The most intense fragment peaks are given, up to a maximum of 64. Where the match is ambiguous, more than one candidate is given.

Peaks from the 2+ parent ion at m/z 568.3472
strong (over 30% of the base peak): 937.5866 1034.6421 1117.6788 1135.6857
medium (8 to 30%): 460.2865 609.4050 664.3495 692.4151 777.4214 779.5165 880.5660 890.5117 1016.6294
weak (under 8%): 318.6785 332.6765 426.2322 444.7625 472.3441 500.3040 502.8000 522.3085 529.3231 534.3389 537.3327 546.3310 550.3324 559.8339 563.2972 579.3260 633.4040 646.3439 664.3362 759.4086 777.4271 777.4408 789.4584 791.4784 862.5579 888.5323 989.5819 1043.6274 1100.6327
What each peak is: 609.4050 [y5]; 779.5165 [y7 +GL]; 880.5660 [y8 +T]; 937.5866 [y9 +G]; 1034.6421 [y10 +P]; 664.3362 [b7]; 332.6765 [b7++]; 777.4271 [b8 +L]; 890.5117 [b9 +L]; 989.5819 [b10 +V]; 862.5579 [y8-H2O]; 460.2865 [y9-H2O++]; 1016.6294 [y10-H2O]; 759.4086 [b8-H2O]; 559.8339 [parent-NH3++]; 1135.6857 [parent]; 563.2972 [int. PGTGLH]
Best candidate: TPGTGLHLLVK (high)
Elemental formula: C52H90N14O14; Calculated monoisotopic mass: 1134.6761 Da; Precursor mass error: +3.3 ppm; Bonds covered: 9 of 10; Neutral mass: 1134.680 Da; Residues the ladder does not order: G5-L6

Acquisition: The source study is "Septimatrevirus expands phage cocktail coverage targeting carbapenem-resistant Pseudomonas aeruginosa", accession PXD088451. Septimatrevirus and Pbunavirus phages were isolated and characterized for host range against carbapenem-resistant Pseudomonas aeruginosa, cytotoxicity and cocktail stability. Proteomics was used to characterize a purified phage preparation (virion proteins); a single run is deposited. The protein sample was treated with trypsin for digestion. MS/MS acquired on timsTOF HT.